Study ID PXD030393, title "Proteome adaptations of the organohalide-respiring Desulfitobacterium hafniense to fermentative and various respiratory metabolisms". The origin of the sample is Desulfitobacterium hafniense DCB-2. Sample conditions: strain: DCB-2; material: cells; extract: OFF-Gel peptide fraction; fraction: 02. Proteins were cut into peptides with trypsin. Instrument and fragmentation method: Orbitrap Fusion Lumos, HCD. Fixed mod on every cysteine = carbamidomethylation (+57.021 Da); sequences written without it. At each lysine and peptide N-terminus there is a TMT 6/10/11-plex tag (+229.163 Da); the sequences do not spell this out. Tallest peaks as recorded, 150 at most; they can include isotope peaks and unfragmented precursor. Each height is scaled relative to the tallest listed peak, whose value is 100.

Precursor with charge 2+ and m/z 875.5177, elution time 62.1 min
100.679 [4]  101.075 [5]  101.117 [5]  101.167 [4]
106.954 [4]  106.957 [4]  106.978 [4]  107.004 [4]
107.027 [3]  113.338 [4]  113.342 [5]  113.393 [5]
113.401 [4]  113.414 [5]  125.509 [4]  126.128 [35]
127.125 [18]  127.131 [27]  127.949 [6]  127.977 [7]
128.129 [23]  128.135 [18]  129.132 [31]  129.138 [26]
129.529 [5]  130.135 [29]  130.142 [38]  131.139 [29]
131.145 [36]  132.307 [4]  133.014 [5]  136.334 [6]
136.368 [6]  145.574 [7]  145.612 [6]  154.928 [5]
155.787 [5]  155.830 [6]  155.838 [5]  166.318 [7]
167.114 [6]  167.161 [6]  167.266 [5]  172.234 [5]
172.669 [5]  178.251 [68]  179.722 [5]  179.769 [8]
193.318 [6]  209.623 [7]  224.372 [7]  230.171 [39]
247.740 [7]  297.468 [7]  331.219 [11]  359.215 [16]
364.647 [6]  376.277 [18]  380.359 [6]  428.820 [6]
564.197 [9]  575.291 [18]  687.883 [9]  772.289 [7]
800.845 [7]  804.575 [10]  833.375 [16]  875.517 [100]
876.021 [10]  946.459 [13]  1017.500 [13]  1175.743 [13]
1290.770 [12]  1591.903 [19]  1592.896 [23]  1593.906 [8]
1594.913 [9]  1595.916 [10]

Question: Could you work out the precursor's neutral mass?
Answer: The expression (m/z − 1.00728) × 2 evaluates to 1749.021 Da.

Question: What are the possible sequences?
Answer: ETDEEIAKK
Chance of being right: 0.99
Other possibilities: nothing close

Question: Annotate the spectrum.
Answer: 126.128 (tag reporter); 127.125 (tag reporter); 127.131 (tag reporter); 128.129 (tag reporter); 128.135 (tag reporter); 129.132 (tag reporter); 129.138 (tag reporter); 130.135 (tag reporter); 130.142 (tag reporter); 131.139 (tag reporter); 131.145 (tag reporter); 230.171 (whole tag); 331.219 (a1); 359.215 (b1); 376.277 (y1); 575.291 (b3); 687.883 (b8^2); 804.575 (y3); 833.375 (b5); 875.517 (p^2); 876.021 (p^2 isotope); 946.459 (b6); 1017.500 (b7); 1175.743 (y6); 1290.770 (y7)